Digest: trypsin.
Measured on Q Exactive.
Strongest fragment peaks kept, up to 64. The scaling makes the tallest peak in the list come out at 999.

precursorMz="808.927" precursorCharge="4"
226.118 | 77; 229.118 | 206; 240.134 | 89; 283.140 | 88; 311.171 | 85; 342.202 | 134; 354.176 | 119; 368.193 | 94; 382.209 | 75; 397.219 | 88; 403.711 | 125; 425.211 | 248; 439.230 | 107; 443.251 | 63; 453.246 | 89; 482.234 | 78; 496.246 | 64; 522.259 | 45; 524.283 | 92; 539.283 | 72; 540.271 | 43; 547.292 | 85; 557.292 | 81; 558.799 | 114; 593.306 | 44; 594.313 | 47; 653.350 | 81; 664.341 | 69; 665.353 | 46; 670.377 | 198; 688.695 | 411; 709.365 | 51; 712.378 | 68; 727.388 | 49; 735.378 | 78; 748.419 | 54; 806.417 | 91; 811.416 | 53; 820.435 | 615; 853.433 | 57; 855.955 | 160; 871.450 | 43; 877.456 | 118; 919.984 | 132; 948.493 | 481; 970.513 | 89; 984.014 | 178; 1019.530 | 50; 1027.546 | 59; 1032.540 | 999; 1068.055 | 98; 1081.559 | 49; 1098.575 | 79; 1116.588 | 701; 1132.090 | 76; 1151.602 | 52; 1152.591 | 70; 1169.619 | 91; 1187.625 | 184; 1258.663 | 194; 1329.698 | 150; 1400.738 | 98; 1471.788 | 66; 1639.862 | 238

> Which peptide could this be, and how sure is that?
DLITNIGSGVGAAPAGGAAPAAAAAAPAAESKKEEK (0.99)

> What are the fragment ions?
748.419 [y6]; 877.456 [y7]; 439.230 [y7++]; 948.493 [y8]; 1019.530 [y9]; 1116.588 [y10]; 558.799 [y10++]; 1187.625 [y11]; 594.313 [y11++]; 1258.663 [y12]; 1329.698 [y13]; 665.353 [y13++]; 1400.738 [y14]; 1471.788 [y15]; 1639.862 [y17]; 820.435 [y17++]; 547.292 [y17+++]; 855.955 [y18++]; 919.984 [y20++]; 984.014 [y22++]; 1032.540 [y23++]; 688.695 [y23+++]; 1068.055 [y24++]; 712.378 [y24+++]; 1132.090 [y26++]; 229.118 [b2]; 342.202 [b3]; 443.251 [b4]; 557.292 [b5]; 670.377 [b6]; 871.450 [b9]; 970.513 [b10]; 1027.546 [b11]; 1098.575 [b12]; 1169.619 [b13]; 539.283 [b5-H2O]; 540.271 [b5-NH3]; 653.350 [b6-NH3]; 853.433 [b9-H2O]; 1081.559 [b12-NH3]; 1151.602 [b13-H2O]; 1152.591 [b13-NH3]; 226.118 [internal-PAG]; 240.134 [internal-AAP]; 283.140 [internal-PAGG]; 311.171 [internal-AAPA]; 354.176 [internal-PAGGA]; 382.209 [internal-PAAAA]; 425.211 [internal-PAGGAA]; 453.246 [internal-PAAAAA]

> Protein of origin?
Large ribosomal subunit protein P1 (RpLP1, P08570), residues 58 to 93.

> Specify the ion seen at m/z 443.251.
For m/z 443.251, the assignment is b4: the first 4 residues (DLIT), charge 1+.

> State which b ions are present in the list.
b2, b3, b4, b5, b6, b9, b10, b11, b12 and b13.

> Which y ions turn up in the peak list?
y6, y7, y8, y9, y10, y11, y12, y13, y14, y15, y17, y18, y20, y22, y23, y24 and y26.